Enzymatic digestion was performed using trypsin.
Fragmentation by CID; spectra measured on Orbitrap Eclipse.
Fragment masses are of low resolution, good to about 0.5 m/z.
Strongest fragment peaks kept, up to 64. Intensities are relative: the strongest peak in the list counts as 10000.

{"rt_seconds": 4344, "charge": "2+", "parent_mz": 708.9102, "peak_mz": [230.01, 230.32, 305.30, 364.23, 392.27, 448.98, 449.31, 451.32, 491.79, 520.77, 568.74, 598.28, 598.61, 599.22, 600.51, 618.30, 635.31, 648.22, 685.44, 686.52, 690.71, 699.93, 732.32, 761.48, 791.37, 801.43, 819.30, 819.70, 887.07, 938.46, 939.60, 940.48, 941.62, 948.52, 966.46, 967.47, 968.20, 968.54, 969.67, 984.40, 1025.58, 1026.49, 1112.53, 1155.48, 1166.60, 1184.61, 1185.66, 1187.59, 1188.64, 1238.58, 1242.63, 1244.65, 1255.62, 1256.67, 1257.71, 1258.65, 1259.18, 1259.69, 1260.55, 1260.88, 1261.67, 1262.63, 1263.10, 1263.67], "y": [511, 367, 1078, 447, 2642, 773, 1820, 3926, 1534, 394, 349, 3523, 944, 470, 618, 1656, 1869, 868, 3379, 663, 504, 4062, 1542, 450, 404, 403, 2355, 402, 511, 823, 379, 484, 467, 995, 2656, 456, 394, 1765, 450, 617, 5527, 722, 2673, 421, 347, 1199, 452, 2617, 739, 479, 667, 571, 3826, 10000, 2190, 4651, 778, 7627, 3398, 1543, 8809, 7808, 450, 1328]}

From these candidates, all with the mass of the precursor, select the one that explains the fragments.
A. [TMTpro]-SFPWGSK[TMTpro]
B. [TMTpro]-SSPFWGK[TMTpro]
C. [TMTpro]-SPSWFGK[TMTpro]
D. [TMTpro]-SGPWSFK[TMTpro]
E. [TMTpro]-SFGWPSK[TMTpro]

D, which is [TMTpro]-SGPWSFK[TMTpro].

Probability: 99%
Fragment annotation: 364.23 = a1, 392.27 = b1, 449.31 = b2, 451.32 = y1, 598.28 = y2, 685.44 = y3, 686.52 = y3 M+1, 699.93 = p-H2O(2+), 732.32 = b4, 791.37 = a5, 801.43 = b5-H2O, 819.30 = b5, 938.46 = a6, 948.52 = b6-H2O, 966.46 = b6, 967.47 = b6 M+1, 968.54 = y5, 969.67 = y5 M+1, 1025.58 = y6, 1026.49 = y6 M+1